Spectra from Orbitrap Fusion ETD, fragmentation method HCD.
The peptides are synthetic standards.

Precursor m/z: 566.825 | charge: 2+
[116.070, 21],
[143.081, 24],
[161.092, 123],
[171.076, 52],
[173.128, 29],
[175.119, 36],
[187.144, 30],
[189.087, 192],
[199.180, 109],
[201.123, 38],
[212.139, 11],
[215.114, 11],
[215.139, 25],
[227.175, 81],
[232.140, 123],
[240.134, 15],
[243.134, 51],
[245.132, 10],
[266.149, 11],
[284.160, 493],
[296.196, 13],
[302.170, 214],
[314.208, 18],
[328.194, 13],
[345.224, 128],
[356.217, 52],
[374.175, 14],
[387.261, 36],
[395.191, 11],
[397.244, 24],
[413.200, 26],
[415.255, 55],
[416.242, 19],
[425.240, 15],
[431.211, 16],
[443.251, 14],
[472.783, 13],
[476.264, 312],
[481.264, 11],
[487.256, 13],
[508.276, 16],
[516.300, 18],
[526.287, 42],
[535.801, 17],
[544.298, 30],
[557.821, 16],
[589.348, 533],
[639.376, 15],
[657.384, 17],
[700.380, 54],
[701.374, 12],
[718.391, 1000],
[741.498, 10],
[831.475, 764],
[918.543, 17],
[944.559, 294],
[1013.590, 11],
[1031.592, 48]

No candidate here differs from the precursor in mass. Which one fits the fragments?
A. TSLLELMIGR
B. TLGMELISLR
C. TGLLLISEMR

A
The matched b and y ions number 17 for A, 5 for B and 3 for C.

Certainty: confident, 99%
Annotated peaks: a2 161.092, b2-H2O 171.076, int. SL-CO 173.128, y1 175.119, b2 189.087, int. LL-CO 199.180, int. SL 201.123, y2-NH3 215.114, int. LE-CO 215.139, int. LL 227.175, y2 232.140, int. LE 243.134, int. LM 245.132, b3-H2O 284.160, int. SLL-H2O 296.196, b3 302.170, int. SLL 314.208, y3-NH3 328.194, y3 345.224, int. LLE 356.217, int. ELM 374.175, a4 387.261, b4-H2O 397.244, b4 415.255, y7^2 416.242, int. SLLE 443.251, y8^2 472.783, y4 476.264, int. LELM 487.256, y9^2 516.300, b5-H2O 526.287, b5 544.298, precursor-H2O^2 557.821, y5 589.348, b6-H2O 639.376, b6 657.384, y6-H2O 700.380, y6-H2O isotope 701.374, y6 718.391, y7 831.475, y8 944.559, y9 1031.592